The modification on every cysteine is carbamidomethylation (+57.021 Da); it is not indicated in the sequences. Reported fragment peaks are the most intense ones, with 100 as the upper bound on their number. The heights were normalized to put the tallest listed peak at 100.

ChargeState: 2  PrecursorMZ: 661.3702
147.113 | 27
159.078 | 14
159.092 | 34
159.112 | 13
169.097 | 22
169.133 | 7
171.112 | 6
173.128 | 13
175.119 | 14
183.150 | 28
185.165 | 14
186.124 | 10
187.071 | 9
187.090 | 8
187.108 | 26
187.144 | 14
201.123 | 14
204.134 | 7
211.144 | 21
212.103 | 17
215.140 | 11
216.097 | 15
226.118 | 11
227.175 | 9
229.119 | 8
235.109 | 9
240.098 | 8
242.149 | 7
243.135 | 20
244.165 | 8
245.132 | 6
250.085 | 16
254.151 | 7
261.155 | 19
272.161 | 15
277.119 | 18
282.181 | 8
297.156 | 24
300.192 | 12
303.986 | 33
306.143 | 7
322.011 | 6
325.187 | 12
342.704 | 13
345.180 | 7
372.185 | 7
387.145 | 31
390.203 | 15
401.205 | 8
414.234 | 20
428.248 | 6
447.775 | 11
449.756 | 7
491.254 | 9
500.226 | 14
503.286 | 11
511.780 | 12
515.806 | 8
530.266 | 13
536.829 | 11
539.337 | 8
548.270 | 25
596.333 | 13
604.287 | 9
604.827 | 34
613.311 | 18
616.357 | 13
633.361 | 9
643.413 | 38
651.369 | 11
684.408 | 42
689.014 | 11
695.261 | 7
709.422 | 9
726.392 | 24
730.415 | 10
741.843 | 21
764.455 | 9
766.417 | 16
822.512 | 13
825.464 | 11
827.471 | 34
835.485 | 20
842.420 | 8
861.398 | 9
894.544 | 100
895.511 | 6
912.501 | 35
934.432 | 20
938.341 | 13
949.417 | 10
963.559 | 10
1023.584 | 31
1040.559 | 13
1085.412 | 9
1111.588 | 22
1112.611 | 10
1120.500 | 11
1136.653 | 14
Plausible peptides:
* IPAQSVILLHAC: 0.99
Mods: only the fixed ones
Calculated monoisotopic mass: 1320.7224 Da
Bond coverage: 10 of 11
Protein: Aspartate aminotransferase, mitochondrial (GOT2, P12344)
Species: Bos taurus
Neutral mass: 1320.726 Da
Order not shown by the fragments: A11-C12
Matched peaks: y2 = 250.085, y3 = 387.145, y4 = 500.226, y5 = 613.311, y6 = 726.392, y7 = 825.464, y8 = 912.501, y9 = 1040.559, y10 = 1111.588, y11++ = 604.827, b2 = 211.144, b3 = 282.181, b6 = 596.333, b7 = 709.422, b8 = 822.512, b10++ = 536.829, y9-H2O++ = 511.780, a2 = 183.150, internal-PAQ = 297.156, internal-SVI = 300.192, internal-QSVI = 428.248

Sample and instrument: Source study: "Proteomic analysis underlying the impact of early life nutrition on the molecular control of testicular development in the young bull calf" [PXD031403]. Taxonomy: Bos taurus. Experimental condition: material: testes parenchyma. Proteolysis: trypsin. Precursors were fragmented using HCD; instrument: Q Exactive.